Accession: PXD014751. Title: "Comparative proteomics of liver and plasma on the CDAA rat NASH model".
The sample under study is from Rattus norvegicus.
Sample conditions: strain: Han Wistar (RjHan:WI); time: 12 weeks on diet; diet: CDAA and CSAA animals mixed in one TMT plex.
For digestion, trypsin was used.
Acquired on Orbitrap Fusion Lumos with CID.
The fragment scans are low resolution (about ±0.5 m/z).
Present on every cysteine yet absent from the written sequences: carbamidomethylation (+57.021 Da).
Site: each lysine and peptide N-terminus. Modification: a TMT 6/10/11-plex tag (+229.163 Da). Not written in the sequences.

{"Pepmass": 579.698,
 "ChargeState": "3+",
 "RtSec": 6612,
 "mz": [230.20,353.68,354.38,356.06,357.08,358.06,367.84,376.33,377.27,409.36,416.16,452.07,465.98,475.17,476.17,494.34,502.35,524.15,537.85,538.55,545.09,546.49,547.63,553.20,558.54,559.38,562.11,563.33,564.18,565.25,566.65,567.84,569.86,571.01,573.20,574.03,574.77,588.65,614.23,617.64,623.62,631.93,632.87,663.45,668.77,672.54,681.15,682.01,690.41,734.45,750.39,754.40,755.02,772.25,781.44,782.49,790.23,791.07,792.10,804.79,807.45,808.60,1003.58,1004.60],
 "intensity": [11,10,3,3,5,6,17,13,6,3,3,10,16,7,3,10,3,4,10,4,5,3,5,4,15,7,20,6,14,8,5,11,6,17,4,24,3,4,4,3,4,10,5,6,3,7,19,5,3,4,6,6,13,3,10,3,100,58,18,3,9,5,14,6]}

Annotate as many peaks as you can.
376.33 → y_1
663.45 → y_4
750.39 → y_5
807.45 → y_6
1003.58 → y_8
502.35 → y_8++
681.15 → y_9++
734.45 → b_2
367.84 → b_2++
465.98 → b_4++
494.34 → b_5++
537.85 → b_6++
631.93 → b_8++
574.03 → precursor-H2O+++
808.60 → y_6 13C
1004.60 → y_8 13C

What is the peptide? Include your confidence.
FKPVGSTSVK
Probability correct: 99%